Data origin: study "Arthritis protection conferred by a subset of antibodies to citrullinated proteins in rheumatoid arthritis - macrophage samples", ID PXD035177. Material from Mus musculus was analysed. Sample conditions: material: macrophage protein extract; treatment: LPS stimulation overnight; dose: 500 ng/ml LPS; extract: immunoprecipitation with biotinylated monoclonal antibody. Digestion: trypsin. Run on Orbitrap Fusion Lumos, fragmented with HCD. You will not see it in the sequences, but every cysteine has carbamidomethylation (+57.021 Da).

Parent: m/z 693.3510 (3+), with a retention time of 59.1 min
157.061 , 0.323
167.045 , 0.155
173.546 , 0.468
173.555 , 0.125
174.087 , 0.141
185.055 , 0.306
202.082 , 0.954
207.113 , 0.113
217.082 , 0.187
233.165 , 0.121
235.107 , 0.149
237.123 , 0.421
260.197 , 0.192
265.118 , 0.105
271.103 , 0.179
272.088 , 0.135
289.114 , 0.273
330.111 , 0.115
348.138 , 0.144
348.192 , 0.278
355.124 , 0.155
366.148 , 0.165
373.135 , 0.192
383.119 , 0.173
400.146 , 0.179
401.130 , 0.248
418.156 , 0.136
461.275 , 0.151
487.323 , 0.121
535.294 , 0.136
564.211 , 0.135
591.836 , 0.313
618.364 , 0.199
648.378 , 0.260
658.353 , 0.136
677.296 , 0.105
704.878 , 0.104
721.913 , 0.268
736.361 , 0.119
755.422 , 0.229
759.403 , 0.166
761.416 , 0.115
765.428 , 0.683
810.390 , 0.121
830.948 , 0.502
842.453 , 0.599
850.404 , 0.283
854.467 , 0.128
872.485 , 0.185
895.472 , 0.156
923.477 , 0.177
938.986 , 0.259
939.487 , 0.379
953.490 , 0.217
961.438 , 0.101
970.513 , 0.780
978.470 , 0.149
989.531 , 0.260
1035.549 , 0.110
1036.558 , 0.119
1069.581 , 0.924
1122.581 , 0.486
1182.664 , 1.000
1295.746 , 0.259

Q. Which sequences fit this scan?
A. SNSEMSFILVQSHMNLLK (confidence 0.99)

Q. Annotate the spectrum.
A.
a2+	174.087
b2-NH3+	185.055
b2+	202.082
int SF-CO	207.113
int SE	217.082
int SF	235.107
y2+	260.197
b3-H2O+	271.103
b3-NH3+	272.088
b3+	289.114
int MSF-H2O	348.138
int SFI	348.192
int MSF	366.148
b4-H2O+	400.146
b4-NH3+	401.130
b4+	418.156
int SFIL	461.275
y4+	487.323
y9++	535.294
y10++	591.836
y5+	618.364
y11++	648.378
y12++	721.913
y6+	755.422
y13++	765.428
y14++	830.948
y7+	842.453
y15++	895.472
y16++	938.986
y16++ iso1	939.487
y8-NH3+	953.490
y8+	970.513
y9+	1069.581
y10+	1182.664
y11+	1295.746

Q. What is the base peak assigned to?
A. m/z 1182.664 is y10+: the last 10 residues (LVQSHMNLLK), charge 1+.

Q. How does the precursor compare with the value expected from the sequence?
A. Error in ppm: -1.2 (calculated m/z 693.3518).

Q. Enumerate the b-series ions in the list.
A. b2, b3 and b4.

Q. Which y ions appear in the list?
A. y2, y4, y5, y6, y7, y8, y9, y10, y11, y12, y13, y14, y15 and y16.